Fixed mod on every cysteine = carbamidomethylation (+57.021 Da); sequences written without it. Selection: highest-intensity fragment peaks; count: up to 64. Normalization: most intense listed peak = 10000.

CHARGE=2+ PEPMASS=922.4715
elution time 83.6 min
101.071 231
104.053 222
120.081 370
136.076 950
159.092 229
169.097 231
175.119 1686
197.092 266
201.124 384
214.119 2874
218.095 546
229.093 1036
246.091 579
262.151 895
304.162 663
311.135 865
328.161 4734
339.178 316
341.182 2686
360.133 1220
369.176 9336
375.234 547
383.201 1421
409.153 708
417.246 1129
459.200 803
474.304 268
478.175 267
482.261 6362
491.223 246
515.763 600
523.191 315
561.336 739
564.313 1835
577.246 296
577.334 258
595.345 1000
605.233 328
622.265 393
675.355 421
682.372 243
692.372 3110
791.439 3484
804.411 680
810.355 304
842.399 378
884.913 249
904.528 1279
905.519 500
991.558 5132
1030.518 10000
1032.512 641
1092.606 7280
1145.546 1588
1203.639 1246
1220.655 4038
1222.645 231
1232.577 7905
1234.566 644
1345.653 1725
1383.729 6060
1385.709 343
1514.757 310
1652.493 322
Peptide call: TNGILLSDPEQDSVLSR
Probability correct: 99%
Modified residues: none; Chemical formula: C77H130N22O30; Precursor mass error: -2.1 ppm; Intensity explained: 41%; Bonds covered: 9 of 16; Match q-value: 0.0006; Protein: GH12158p (anon-WO0140519.42, Q9VFT7); Location: 444-460; Precursor neutral mass: 1842.928 Da; Order taken from the database: T1-L5, P9-D12
Peak annotations:
y1 +R 175.12
y2 +S 262.15
y3 +L 375.23
y4 +V 474.30
y5 +S 561.34
y9 1030.52
y9++ 515.76
y10 +D 1145.55
y11 +S 1232.58
y12 +L 1345.65
b4-NH3 369.18
b5-NH3 482.26
b6-NH3 595.35
b7-NH3 682.37
int LS 201.12
imm. Q 101.07
Probably mixed in: VNNMYQTSLVQFLER, 2+, precursor 921.46. Ions: b2 214.12, y2 304.16, b3 328.16, y3 417.25, b4 459.20, y4 564.31, b5 622.27, y5 692.37, y6 791.44, y7 904.53, y8 991.56, y9 1092.61, y11 1383.73

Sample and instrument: In terms of species, the sample is from Drosophila melanogaster. Sample details: strain: w1118; material: sperm from seminal vesicles; time: 7 days old; medium: cornmeal medium. The digest was prepared with trypsin. The measurements were made on Q Exactive.